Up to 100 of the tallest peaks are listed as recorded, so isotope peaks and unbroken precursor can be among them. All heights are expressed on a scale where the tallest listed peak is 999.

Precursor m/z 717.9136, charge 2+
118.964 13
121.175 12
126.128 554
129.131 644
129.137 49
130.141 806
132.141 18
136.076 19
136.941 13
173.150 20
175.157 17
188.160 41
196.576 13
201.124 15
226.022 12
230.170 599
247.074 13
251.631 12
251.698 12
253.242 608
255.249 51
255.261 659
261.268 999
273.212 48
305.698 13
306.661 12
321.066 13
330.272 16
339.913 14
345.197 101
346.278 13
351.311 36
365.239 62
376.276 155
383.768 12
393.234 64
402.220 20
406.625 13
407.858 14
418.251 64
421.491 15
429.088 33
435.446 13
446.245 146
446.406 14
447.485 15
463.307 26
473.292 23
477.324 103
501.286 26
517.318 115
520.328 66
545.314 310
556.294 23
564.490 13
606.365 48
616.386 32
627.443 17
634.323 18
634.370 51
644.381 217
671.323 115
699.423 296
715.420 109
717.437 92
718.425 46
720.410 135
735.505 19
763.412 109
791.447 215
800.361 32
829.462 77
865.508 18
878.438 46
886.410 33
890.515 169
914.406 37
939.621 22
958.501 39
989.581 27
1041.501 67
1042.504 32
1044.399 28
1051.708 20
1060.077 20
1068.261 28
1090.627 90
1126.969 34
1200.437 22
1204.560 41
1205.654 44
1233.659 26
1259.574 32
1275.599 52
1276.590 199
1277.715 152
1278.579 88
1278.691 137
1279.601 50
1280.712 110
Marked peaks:
y(1) +K[TMT6plex] 376.276
y(2) +T 477.324
y(3) +E 606.365
y(4) +N 720.410
y(5) +A 791.447
y(6) +V 890.515
y(7) +V 989.581
y(8) +T 1090.627
b(1) +[TMT6plex]-D 345.197
b(2) +T 446.245
b(3) +V 545.314
b(4) +V 644.381
b(5) +A 715.420
b(6) +N 829.462
b(7) +E 958.501
a(2) 418.251
a(3) 517.318
a(4) 616.386
tag ion 230.170
reporter ion 126.128
reporter ion 129.131
reporter ion 129.137
reporter ion 130.141
Peptide: [TMT6plex]-DTVVANETK[TMT6plex]
Confidence: 99%
Runners-up: -
Mods: a TMT 6/10/11-plex tag on the N-terminus and a TMT 6/10/11-plex tag on K9; Elemental formula: C56[13C]8H109N13[15N]2O21; Monoisotopic mass: 1433.8132 Da; Error: -0.4 ppm; Explained intensity: 48%; Bonds covered: 8 of 8; Precursor neutral mass: 1433.813 Da
Apparently also in the isolation window: [TMT6plex]-YYDENGSK[TMT6plex] [z=2] - y(2) 463.307, y(3) 520.328, b(2) 556.294, y(4) 634.370, b(3) 671.323, y(5) 763.412, b(4) 800.361, y(6) 878.438, b(5) 914.406, y(7) 1041.501

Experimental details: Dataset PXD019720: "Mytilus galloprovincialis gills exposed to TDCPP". Sampled organism(s): Mytilus galloprovincialis. The protein sample was treated with trypsin for digestion. Instrument = LTQ Orbitrap Elite.